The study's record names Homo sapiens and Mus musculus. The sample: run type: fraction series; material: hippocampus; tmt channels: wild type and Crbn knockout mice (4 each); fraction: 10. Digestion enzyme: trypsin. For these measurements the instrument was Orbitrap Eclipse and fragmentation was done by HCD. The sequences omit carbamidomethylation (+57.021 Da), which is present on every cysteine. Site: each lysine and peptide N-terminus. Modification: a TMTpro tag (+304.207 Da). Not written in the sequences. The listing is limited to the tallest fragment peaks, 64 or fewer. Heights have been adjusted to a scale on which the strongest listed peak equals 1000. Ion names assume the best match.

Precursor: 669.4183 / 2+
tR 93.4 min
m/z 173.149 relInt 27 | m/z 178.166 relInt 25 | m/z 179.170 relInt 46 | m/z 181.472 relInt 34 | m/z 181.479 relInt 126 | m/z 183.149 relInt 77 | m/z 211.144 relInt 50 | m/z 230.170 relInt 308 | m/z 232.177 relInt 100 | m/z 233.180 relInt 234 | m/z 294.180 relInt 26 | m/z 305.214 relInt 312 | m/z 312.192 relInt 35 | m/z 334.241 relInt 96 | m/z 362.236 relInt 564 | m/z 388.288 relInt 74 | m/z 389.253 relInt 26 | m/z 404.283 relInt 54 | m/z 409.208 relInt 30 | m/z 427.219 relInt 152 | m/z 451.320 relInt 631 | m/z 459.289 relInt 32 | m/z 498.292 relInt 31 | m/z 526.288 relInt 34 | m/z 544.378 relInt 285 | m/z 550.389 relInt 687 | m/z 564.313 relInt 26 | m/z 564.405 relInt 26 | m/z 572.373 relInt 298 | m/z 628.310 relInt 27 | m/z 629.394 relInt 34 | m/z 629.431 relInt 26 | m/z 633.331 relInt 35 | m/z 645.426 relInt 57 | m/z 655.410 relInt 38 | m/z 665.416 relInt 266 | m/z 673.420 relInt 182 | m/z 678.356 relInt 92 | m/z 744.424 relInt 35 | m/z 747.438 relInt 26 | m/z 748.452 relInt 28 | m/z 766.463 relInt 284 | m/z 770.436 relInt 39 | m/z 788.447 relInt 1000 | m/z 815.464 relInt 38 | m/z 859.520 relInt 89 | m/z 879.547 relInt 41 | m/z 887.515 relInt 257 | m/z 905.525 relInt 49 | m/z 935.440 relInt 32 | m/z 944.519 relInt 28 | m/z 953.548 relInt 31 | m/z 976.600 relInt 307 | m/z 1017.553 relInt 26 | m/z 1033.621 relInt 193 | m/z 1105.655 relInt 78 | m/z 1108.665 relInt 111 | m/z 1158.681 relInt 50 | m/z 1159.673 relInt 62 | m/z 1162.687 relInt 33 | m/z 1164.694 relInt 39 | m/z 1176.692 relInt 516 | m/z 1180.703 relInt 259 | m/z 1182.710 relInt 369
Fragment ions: int(PL-CO) 183.149, int(PL) 211.144, int(PLT-H2O) 294.180, cleaved tag 305.214, int(PLT) 312.192, a1 334.241, b1 362.236, int(PLTD) 427.219, y1 451.320, b2 459.289, int(PLTDV) 526.288, a3 544.378, y2 550.389, b3 572.373, a4 645.426, b4-H2O 655.410, y3 665.416, b4 673.420, y4-H2O 748.452, y4 766.463, b5-H2O 770.436, b5 788.447, a6 859.520, y5 879.547, b6 887.515, y6 976.600
Plausible peptides:
  GPLTDVK (very high, 99%)
Calculated mass: 1336.8211 Da | Mass error: +0.7 ppm | Bonds covered: 6 of 6 | Observed mass: 1336.822 Da